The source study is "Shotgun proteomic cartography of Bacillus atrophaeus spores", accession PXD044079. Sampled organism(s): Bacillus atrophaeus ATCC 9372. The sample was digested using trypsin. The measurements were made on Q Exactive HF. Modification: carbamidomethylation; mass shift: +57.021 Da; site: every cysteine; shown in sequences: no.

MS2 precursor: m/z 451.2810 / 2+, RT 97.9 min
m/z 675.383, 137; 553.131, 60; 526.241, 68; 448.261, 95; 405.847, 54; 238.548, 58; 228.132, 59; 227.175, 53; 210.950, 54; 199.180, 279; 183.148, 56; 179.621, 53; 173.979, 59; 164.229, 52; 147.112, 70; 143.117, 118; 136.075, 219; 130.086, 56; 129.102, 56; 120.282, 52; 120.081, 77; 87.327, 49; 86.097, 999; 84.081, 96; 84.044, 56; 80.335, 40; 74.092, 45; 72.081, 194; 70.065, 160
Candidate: ILNLLGMK (fairly confident)
Calculated monoisotopic mass: 900.5467 Da | Mass error: +0.9 ppm | Source protein: Undecaprenyl-diphosphatase (uppP, A0ABM5M0N4) | Position in protein: 72-79 | Residues the ladder does not order: N3-L4, L5-M7
Peak identities:
84.081 → imm K-NH3
86.097 → imm L/I
129.102 → y1-H2O
130.086 → y1-NH3
147.112 → y1
199.180 → a2
227.175 → b2
448.261 → y4
675.383 → y6